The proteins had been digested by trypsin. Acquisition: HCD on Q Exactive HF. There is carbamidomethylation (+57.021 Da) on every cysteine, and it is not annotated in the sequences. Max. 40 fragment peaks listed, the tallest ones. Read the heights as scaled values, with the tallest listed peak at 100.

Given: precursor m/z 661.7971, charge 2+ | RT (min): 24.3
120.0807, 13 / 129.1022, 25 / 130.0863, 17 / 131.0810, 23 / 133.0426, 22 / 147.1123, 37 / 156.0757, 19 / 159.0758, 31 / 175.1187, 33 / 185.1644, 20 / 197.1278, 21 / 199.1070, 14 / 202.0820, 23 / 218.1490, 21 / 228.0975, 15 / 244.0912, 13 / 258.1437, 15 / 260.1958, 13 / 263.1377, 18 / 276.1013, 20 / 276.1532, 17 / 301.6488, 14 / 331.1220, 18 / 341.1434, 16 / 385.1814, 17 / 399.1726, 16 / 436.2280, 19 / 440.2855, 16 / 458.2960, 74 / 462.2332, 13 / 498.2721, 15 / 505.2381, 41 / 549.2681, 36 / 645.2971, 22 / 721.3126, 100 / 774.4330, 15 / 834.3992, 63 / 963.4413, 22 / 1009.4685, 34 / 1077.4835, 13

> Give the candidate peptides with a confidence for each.
  ASSNELGDSWEK (0.99)

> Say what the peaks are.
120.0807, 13 n/a / 129.1022, 25 y1-H2O / 130.0863, 17 y1-NH3 / 131.0810, 23 a2 / 133.0426, 22 n/a / 147.1123, 37 y1 / 156.0757, 19 n/a / 159.0758, 31 b2 / 175.1187, 33 n/a / 185.1644, 20 n/a / 197.1278, 21 n/a / 199.1070, 14 n/a / 202.0820, 23 SN internal / 218.1490, 21 n/a / 228.0975, 15 b3-H2O / 244.0912, 13 NE internal / 258.1437, 15 y2-H2O / 260.1958, 13 n/a / 263.1377, 18 n/a / 276.1013, 20 n/a / 276.1532, 17 y2 / 301.6488, 14 n/a / 331.1220, 18 SNE internal / 341.1434, 16 n/a / 385.1814, 17 n/a / 399.1726, 16 n/a / 436.2280, 19 n/a / 440.2855, 16 n/a / 458.2960, 74 n/a / 462.2332, 13 y3 / 498.2721, 15 n/a / 505.2381, 41 n/a / 549.2681, 36 y4 / 645.2971, 22 n/a / 721.3126, 100 y6 / 774.4330, 15 n/a / 834.3992, 63 y7 / 963.4413, 22 y8 / 1009.4685, 34 n/a / 1077.4835, 13 y9

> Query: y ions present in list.
y1, y2, y3, y4, y6, y7, y8 and y9.